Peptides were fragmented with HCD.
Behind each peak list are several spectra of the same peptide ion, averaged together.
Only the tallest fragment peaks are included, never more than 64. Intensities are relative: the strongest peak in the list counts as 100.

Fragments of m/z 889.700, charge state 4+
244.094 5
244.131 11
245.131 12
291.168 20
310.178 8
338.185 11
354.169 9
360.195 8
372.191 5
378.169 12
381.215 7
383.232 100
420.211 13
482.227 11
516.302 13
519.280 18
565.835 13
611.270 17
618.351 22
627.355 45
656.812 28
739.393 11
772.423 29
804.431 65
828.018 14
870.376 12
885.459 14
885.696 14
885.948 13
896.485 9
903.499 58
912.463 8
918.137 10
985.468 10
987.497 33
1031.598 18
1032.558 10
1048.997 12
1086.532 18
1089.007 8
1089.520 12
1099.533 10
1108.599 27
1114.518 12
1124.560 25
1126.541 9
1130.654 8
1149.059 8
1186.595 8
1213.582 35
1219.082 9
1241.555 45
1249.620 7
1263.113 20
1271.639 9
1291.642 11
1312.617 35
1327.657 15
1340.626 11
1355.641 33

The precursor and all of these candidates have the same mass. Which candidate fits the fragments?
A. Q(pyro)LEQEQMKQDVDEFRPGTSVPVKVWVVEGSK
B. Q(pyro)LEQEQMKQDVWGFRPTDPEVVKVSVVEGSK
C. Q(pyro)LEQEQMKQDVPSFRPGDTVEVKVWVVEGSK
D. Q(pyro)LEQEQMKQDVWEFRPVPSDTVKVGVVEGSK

C (Q(pyro)LEQEQMKQDVPSFRPGDTVEVKVWVVEGSK). Ion matches (b and y): 23 for A, 24 for B, 26 for C and 16 for D.

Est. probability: 99%
Peak identities: y7 804.431, y8 903.499, b10 1241.555, b21 2+ 1213.582, a11 1312.617, y21 3+ 772.423, y20 2+ 1108.599, y6 618.351, y3 291.168, b22 2+ 1263.113, y5 519.280, y9 1031.598, b5 611.270, prec-NH3 4+ 885.459, prec-NH3 4+ 13C 885.696, prec-NH3 4+ 13C2 885.948, y4 420.211, y9 2+ 516.302, y10 2+ 565.835, b7 870.376, b18 2+ 1048.997, y20 3+ 739.393, b11 1340.626, b4 482.227, b24 3+ 918.137, b19 2+ 1099.533, b3 354.169, b9 1126.541, b20 2+ 1149.059, y10 1130.654, KQD internal 372.191, QD internal 244.094